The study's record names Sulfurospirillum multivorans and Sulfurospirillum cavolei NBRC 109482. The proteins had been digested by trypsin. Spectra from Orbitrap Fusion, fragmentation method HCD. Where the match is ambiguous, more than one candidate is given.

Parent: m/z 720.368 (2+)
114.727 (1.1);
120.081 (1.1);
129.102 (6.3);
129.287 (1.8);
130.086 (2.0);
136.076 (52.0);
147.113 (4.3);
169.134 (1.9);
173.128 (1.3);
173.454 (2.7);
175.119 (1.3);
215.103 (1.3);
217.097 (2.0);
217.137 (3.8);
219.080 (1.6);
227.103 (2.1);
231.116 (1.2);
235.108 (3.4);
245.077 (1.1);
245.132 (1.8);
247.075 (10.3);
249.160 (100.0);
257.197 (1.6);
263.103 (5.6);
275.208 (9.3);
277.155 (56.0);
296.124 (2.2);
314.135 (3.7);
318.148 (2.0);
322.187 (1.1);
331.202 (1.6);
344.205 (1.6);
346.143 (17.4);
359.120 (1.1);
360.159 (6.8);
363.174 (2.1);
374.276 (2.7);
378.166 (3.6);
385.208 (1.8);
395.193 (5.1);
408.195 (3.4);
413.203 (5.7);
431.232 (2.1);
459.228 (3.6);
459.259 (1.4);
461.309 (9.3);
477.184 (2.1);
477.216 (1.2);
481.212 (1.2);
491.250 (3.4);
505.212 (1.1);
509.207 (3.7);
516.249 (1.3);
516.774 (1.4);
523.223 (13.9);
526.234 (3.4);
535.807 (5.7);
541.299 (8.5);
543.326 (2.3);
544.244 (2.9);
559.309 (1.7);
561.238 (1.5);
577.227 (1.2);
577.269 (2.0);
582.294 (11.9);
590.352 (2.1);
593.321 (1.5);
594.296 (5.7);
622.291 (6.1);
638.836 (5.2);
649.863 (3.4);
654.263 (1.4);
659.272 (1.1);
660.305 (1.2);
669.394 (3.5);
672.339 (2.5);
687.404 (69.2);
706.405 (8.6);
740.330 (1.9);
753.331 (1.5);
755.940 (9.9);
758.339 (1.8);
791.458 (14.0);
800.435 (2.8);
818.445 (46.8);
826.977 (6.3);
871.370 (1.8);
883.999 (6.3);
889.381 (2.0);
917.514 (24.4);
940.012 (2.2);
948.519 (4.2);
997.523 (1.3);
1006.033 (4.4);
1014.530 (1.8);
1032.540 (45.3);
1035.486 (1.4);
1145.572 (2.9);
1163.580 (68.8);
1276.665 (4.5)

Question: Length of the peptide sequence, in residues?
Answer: 12 amino acid residues.

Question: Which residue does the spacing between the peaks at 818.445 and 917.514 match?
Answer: Peak-to-peak difference 99.069; matches valine (V), residue mass 99.068.

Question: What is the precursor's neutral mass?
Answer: 1438.721 Da. Working: subtract the proton mass 1.00728 from the m/z, then multiply by 2.

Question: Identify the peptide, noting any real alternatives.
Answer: YLMDVMPESVKK, firm, 99%

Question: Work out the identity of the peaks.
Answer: 249.160 -> a2+, 687.404 -> y6+, 1163.580 -> y10+, 277.155 -> b2+, 136.076 -> immonium Y, 818.445 -> y7+, 1032.540 -> y9+, 917.514 -> y8+, 346.143 -> internal-MDV, 523.223 -> b4+, 582.294 -> y10++, 247.075 -> internal-MD, 275.208 -> y2+, 461.309 -> y4+, 541.299 -> internal-PESVK, 360.159 -> internal-LMD, 129.102 -> y1-H2O+, 622.291 -> b5+, 594.296 -> a5+, 413.203 -> internal-PESV, 638.836 -> y11++, 1276.665 -> y11+, 147.113 -> y1+, 217.137 -> internal-LM-CO, 314.135 -> internal-PES, 459.228 -> internal-LMDV, 669.394 -> y6-H2O+, 408.195 -> b3+, 1145.572 -> y10-H2O+, 800.435 -> y7-H2O+, 374.276 -> y3+, 296.124 -> internal-PES-H2O, 477.184 -> internal-MDVM, 227.103 -> internal-PE, 590.352 -> y5+, 130.086 -> y1-NH3+, 245.132 -> internal-LM, 1014.530 -> y9-H2O+, 219.080 -> internal-MD-CO, 344.205 -> y6++, 257.197 -> y2-H2O+, 753.331 -> b6+, 516.774 -> y9++, 459.259 -> y8++, 215.103 -> internal-DV, 231.116 -> internal-VM, 505.212 -> b4-H2O+

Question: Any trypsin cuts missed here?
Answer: Missed sites: 1, after K11.

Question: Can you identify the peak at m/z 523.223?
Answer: At m/z 523.223: b4+, corresponding to the first 4 residues (YLMD), charge 1+.

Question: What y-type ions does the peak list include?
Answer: y1, y2, y3, y4, y5, y6, y7, y8, y9, y10 and y11.

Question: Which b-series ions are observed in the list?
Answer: b2, b3, b4, b5 and b6.